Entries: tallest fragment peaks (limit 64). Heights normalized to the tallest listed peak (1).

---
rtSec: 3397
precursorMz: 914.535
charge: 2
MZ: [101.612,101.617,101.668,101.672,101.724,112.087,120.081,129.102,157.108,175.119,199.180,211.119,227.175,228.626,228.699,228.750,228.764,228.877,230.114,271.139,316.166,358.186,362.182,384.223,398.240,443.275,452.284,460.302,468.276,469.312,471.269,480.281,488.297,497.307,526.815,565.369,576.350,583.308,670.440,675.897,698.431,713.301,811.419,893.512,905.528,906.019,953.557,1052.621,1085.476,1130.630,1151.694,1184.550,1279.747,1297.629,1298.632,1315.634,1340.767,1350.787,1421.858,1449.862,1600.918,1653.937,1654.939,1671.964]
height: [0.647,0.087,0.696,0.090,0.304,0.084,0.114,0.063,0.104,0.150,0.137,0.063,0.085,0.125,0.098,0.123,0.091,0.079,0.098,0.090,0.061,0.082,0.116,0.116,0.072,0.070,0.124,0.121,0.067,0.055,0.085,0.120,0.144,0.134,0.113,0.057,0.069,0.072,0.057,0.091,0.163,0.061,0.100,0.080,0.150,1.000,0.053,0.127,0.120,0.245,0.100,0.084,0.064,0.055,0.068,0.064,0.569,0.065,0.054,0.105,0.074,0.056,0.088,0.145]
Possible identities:
1. RAFIPLPSAVVQAVFGR - 0.99
Theoretical neutral mass: 1827.0519 Da | Protein match: Epimerase family protein SDR39U1 (SDR39U1, Q9NRG7) | Protein positions: 239-255 | Taxon: Homo sapiens | Measured neutral mass: 1827.055 Da
Interpreted peaks: {"112.09": "imm. R-NH3", "120.08": "imm. F", "157.11": "y1-H2O", "175.12": "y1", "211.12": "b2-NH3", "358.19": "b3-NH3", "362.18": "y3-NH3", "398.24": "AVVQ internal", "460.30": "a4", "468.28": "b9-H2O^2+", "471.27": "b4-NH3", "488.30": "b4", "526.82": "b10^2+", "576.35": "b11^2+", "670.44": "a6", "675.90": "b13^2+", "698.43": "b6", "905.53": "p-H2O^2+", "906.02": "p-NH3^2+", "953.56": "b9", "1052.62": "b10", "1130.63": "y11", "1151.69": "b11", "1279.75": "b12", "1340.77": "y13", "1350.79": "b13", "1421.86": "a14", "1449.86": "b14", "1600.92": "y15", "1653.94": "b16", "1654.94": "y16-NH3", "1671.96": "y16"}

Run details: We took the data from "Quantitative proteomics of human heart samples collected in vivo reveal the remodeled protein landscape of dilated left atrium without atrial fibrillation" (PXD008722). The sample derives from Homo sapiens. Recorded for this sample: material: right atrium biopsy; clinical group: mitral valve regurgitation; fraction: 8. Protease used: trypsin. Spectra were recorded on Q Exactive using HCD fragmentation.